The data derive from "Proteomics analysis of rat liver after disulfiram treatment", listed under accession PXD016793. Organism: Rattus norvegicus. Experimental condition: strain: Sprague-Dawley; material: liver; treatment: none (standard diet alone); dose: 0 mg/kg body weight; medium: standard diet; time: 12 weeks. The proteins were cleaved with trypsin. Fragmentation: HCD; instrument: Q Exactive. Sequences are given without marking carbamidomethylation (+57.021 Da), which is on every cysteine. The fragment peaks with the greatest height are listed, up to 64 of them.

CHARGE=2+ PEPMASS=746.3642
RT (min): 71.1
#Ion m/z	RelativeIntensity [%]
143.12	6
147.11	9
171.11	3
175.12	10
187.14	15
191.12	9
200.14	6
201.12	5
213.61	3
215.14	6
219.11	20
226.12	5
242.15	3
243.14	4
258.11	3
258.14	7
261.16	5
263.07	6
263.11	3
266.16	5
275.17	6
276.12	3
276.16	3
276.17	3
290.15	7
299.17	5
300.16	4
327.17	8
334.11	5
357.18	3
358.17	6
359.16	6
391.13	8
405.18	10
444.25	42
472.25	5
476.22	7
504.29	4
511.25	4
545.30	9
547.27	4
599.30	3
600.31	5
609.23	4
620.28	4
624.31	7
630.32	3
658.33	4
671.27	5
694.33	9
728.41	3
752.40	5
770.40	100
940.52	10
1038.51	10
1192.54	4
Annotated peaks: 147.11: y1 +K; 276.16: y2 +E; 444.25: y4 +PA; 545.30: y5 +T; 770.40: y7 +PQ; 940.52: y9 +GI; 219.11: b2 +FA; 290.15: b3 +A; 405.18: b4 +D; 609.23: b6 +M[+15.9949]G; 258.14: y2-H2O; 752.40: y7-H2O; 191.12: a2; 143.12: int. GI-CO; 171.11: int. GI; 226.12: int. PQ; 258.11: int. AAD; 263.07: int. DM[+15.9949]; 327.17: int. PQT; 334.11: int. ADM[+15.9949]; 391.13: int. ADM[+15.9949]G
Candidate sequences:
1) FAADM[+15.9949]GIPQTPAEK (prob. 99%)
Monoisotopic mass: 1490.7075 Da
Precursor error: +4.2 ppm
Share of listed intensity explained: 60%
Bond coverage: 10 of 13
Measured neutral mass: 1490.714 Da
Residues the ladder does not order: F1-A2, P8-Q9, P11-A12